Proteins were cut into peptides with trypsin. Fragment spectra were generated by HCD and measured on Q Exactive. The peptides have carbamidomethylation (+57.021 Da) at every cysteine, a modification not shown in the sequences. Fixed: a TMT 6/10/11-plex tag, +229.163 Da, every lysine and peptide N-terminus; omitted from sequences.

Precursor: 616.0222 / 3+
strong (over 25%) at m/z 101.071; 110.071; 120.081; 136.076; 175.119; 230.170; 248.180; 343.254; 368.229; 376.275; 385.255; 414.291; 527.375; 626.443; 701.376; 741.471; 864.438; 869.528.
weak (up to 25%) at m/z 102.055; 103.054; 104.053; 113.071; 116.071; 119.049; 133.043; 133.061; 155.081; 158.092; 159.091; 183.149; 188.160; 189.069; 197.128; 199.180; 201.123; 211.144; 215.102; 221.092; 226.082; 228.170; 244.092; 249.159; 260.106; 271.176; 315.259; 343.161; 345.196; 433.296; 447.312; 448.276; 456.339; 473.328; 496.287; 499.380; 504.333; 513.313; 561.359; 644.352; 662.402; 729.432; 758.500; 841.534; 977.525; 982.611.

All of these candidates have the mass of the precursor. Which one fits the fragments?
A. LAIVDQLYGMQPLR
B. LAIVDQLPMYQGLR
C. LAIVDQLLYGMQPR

Option: A; peptide: LAIVDQLYGMQPLR.

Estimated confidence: secure, 99%
Fragment ions: 175.119 y1, 385.255 y3, 513.313 y4, 644.352 y5, 701.376 y6, 864.438 y7, 977.525 y8, 343.254 b1, 414.291 b2, 527.375 b3, 626.443 b4, 741.471 b5, 869.528 b6, 982.611 b7, 158.092 y1-17, 271.176 y2-17, 368.229 y3-17, 496.287 y4-17, 315.259 a1, 499.380 a3, 841.534 a6, 183.149 internal-PL-28, 189.069 internal-GM, 211.144 internal-PL, 215.102 internal-VD, 221.092 internal-YG, 244.092 internal-DQ, 260.106 internal-MQ, 343.161 internal-VDQ, 101.071 Imm-Q, 104.053 Imm-M, 136.076 Imm-Y, 230.170 intact tag